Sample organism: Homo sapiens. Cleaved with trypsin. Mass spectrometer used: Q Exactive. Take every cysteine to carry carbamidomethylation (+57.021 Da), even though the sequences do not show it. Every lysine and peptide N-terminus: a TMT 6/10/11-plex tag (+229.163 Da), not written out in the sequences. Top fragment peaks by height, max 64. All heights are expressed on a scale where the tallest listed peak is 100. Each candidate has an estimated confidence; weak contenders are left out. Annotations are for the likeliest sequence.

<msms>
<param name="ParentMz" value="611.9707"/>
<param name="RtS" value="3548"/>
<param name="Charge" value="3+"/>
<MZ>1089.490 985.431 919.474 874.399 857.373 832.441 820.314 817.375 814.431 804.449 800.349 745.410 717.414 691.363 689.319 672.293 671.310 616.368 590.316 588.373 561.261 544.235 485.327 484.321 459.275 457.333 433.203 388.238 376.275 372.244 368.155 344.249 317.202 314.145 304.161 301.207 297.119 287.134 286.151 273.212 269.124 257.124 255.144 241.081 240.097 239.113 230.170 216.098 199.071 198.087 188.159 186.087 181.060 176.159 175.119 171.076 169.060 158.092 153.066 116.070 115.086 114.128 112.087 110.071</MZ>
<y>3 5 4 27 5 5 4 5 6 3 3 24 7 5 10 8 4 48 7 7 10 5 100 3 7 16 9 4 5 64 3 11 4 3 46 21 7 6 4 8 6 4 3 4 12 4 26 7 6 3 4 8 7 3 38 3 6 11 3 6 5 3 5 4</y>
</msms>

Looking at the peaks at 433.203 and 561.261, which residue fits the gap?
Here the gap is 128.058, a match for glutamine (Q) with its residue mass of 128.059.

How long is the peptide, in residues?
It contains 14 residues.

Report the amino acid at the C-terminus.
R, arginine.

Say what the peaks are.
175.12 is y1 +R, 304.16 is y2 +E, 433.20 is y3 +E, 561.26 is y4 +Q, 689.32 is y5 +Q, 817.38 is y6 +Q, 874.40 is y7 +G, 1089.49 is y9 +SQ, 301.21 is b1 +A, 372.24 is b2 +A, 485.33 is b3 +L, 616.37 is b4 +M, 745.41 is b5 +E, 832.44 is b6 +S, 158.09 is y1-NH3, 286.15 is y2-H2O, 287.13 is y2-NH3, 544.24 is y4-NH3, 671.31 is y5-H2O, 672.29 is y5-NH3, 800.35 is y6-NH3, 857.37 is y7-NH3, 985.43 is y8-NH3, 814.43 is b6-H2O, 273.21 is a1, 344.25 is a2, 457.33 is a3, 588.37 is a4, 717.41 is a5, 804.45 is a6, 186.09 is QG internal, 198.09 is SQ-H2O internal, 216.10 is SQ internal, 257.12 is QQ internal, 314.15 is QGQ internal, 112.09 is Imm-R-NH3, 230.17 is tag ion

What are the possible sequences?
#1 AALMESQGQQQEER - confident, 99%

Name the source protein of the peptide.
Nuclear mitotic apparatus protein 1 (NUMA1, Q14980), residues 986 to 999.